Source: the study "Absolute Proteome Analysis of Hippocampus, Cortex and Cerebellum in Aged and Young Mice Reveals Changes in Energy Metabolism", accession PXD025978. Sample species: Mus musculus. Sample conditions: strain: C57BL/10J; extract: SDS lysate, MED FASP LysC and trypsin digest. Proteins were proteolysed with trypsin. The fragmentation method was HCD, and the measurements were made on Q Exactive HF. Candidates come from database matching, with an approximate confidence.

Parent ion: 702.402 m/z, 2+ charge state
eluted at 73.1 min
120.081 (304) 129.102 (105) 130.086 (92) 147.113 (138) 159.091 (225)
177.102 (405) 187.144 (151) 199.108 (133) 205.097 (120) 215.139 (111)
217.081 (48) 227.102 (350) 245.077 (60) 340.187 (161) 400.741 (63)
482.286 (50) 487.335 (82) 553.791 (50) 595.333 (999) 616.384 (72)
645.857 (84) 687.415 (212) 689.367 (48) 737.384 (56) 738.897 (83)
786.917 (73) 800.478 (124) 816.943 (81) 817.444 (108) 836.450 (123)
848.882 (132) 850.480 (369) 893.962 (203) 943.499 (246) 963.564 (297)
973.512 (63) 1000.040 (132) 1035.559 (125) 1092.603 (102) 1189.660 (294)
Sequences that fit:
* LTPELYAELRAK (0.99)
Formula: C64H106N16O19; Monoisotopic mass: 1402.7820 Da; Explained intensity: 57%; Protein match: Creatine kinase B-type (Ckb, Q04447); Residues: 34-45; Species: Mus musculus; Order not fixed by the main ion series: L9-A11
Peak labels:
  147.113 y1
  487.335 y4
  616.384 y5
  687.415 y6
  850.480 y7
  963.564 y8
  482.286 y8(2+)
  1092.603 y9
  1189.660 y10
  595.333 y10(2+)
  645.857 y11(2+)
  215.139 b2
  129.102 y1-H2O
  130.086 y1-NH3
  187.144 a2
  199.108 internal-TP
  227.102 internal-PE
  340.187 internal-PEL